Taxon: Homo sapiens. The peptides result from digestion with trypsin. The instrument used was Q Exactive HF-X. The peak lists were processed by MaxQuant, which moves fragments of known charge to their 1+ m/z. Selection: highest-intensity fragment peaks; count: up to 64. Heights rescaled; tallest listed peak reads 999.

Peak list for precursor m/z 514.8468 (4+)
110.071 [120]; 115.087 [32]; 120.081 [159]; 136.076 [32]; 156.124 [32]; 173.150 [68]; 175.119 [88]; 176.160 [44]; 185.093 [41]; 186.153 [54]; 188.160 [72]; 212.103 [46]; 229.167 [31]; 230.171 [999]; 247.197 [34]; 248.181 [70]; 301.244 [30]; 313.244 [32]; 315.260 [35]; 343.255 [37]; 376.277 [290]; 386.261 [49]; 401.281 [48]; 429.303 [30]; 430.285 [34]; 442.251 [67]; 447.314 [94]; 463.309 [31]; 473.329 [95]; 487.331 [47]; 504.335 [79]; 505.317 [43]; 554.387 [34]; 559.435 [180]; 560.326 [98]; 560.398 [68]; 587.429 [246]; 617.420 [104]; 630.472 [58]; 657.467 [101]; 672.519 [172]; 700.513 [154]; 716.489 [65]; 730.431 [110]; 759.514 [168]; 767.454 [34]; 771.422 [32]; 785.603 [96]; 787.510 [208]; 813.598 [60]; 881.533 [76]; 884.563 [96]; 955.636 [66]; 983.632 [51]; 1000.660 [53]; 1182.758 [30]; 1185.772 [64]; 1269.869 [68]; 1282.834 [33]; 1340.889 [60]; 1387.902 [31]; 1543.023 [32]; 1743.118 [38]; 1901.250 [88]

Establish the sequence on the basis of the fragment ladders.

The precursor ion (m/z 514.8468, charge 4+) has a neutral mass of 2055.358 Da.

The y series is read from the C-terminus and starts from water plus a proton (19.018):
y1 376.277: +357.259 = K(+229.16)
y2 504.335: +128.058 = Q
y3 617.420: +113.085 = L/I
y4 716.489: +99.069 = V
y(n) 1269.869: +553.380 = a gap that this step does not resolve
From the final y ion to the whole peptide (MH+): 786.50 = a gap that this step does not resolve

The b series goes from the N-terminus, and its starting value is a proton (1.007):
b1 587.429: +586.422 = K(+229.16) with the terminal +229.16
b3 787.510: +200.081 = maybe A + E; order not shown
b4 884.563: +97.053 = P
b5 983.632: +99.069 = V
b6 1340.889: +357.257 = K(+229.16)

Sequence with mass gaps: [TMT6plex]-K[TMT6plex][200.081]PVK[TMT6plex]VLQK[TMT6plex]. Read L as L or I.

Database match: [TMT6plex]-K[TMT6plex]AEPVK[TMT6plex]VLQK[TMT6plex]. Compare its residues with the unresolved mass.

200.081 Da is AE, whose residues add up to 200.080.
Peptide mass: 2055.359 Da (calculated).

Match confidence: almost certain
Annotation:
376.277  y(1)
504.335  y(2)
617.420  y(3)
716.489  y(4)
1269.869  y(7)
587.429  b(1)
787.510  b(3)
884.563  b(4)
983.632  b(5)
1340.889  b(6)
559.435  a(1)
630.472  a(2)
759.514  a(3)
955.636  a(5)
554.387  internal-PVK[TMT6plex]
230.171  intact tag